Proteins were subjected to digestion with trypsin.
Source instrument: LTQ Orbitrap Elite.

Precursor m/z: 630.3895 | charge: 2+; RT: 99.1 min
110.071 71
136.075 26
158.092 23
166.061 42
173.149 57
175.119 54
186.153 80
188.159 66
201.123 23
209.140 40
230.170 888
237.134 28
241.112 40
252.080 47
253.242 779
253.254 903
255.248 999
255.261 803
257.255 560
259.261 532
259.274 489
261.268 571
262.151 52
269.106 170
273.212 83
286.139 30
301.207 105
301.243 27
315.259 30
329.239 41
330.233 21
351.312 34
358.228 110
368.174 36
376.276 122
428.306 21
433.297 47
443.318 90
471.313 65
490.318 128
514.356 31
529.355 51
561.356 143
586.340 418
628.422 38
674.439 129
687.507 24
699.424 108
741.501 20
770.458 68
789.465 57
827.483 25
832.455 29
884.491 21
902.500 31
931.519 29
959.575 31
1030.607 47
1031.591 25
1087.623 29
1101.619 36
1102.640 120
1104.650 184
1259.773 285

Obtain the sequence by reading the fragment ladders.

Precursor: m/z 630.3895; charge: 2+; neutral mass: 1258.764 Da.

From a start of water plus a proton (19.018), the y ions read from the C-terminal end:
y1 376.276: +357.258 = K(+229.16)
y2 433.297: +57.021 = G
y3 490.318: +57.021 = G
y4 561.356: +71.038 = A
y5 674.439: +113.083 = L/I
y6 789.465: +115.026 = D
y8 959.575: +170.110 = maybe A + V, or G + L/I; order not shown
Remaining mass between the last y ion and MH+: 300.20 = A with the terminal +229.16

b series read N-terminus first; origin at a proton (1.007):
b1 301.207: +300.200 = A with the terminal +229.16
b2 358.228: +57.021 = G
b3 471.313: +113.085 = L/I
b4 586.340: +115.027 = D
b5 699.424: +113.084 = L/I
b6 770.458: +71.034 = A
b7 827.483: +57.025 = G
Last b ion to whole peptide (MH+, less water): 414.28 = maybe G + K(+229.16); order not shown

Peptide: (tmt)-AGLDLAGGK(tmt) | calculated mass: 1258.765 Da. The mass differences alone cannot distinguish L from I.

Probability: 99%
Assigned peaks: 230.170 (tag ion) | 273.212 (a1) | 301.207 (b1) | 330.233 (a2) | 358.228 (b2) | 376.276 (y1) | 433.297 (y2) | 443.318 (a3) | 471.313 (b3) | 490.318 (y3) | 561.356 (y4) | 586.340 (b4) | 674.439 (y5) | 699.424 (b5) | 770.458 (b6) | 789.465 (y6) | 827.483 (b7) | 959.575 (y8) | 1259.773 (prec)
Probable co-eluting peptide: (tmt)-VVTVIAGESR (2+, m/z 630.38): 175.119 (y1) | 262.151 (y2) | 428.306 (b2) | 529.355 (b3) | 628.422 (b4) | 832.455 (y8) | 931.519 (y9)